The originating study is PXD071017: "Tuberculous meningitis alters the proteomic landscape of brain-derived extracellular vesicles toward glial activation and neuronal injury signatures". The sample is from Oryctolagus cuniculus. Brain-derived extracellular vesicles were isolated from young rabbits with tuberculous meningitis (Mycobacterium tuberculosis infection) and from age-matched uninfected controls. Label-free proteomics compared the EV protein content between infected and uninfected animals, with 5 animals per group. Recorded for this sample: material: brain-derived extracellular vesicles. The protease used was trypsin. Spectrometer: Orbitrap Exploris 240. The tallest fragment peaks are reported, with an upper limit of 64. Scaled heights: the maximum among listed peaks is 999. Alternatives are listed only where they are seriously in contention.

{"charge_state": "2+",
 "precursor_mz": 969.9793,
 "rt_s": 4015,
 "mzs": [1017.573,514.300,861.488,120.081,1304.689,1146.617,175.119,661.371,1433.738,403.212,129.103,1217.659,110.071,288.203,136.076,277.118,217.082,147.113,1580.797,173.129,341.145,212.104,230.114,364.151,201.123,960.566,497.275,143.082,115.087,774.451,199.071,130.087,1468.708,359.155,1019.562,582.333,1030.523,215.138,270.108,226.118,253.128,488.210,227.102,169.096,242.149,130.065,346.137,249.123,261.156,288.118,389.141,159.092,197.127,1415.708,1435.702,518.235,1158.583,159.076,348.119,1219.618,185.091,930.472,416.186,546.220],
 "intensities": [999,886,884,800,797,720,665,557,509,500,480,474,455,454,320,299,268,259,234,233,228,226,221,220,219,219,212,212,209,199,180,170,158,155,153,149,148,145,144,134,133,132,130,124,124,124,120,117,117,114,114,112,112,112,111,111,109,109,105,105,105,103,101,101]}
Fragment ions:
- y_1 +R, 175.119
- y_2 +L, 288.203
- y_4 +PE, 514.300
- y_5 +F, 661.371
- y_6 +L, 774.451
- y_7 +S, 861.488
- y_9 +GV, 1017.573
- y_10 +E, 1146.617
- y_11 +A, 1217.659
- y_12 +S, 1304.689
- y_13 +E, 1433.738
- y_14 +F, 1580.797
- b_2 +AA, 143.082
- b_3 +S, 230.114
- b_4 +E, 359.155
- y_4-NH3, 497.275
- y_13-H2O, 1415.708
- b_3-H2O, 212.104
- b_4-H2O, 341.145
- b_5-H2O, 488.210
- a_2, 115.087
- AS internal, 159.076
- SL-CO internal, 173.129
- SE-H2O internal, 199.071
- SL internal, 201.123
- SE internal, 217.082
- PE internal, 227.102
- EF-CO internal, 249.123
- ASE-H2O internal, 270.108
- EF internal, 277.118
- ASE internal, 288.118
- SEF-H2O internal, 346.137
- SEF internal, 364.151
- Imm-F, 120.081
Leading candidate: AASEFESAEGVSLFPELR
Match confidence: very strong
PTMs: none
Elemental formula: C86H131N21O30
Error: +3.6 ppm
Share of listed intensity explained: 70%
Bonds covered: 14 of 17
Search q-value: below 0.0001
Order not fixed by the main ion series: G10-V11, P15-E16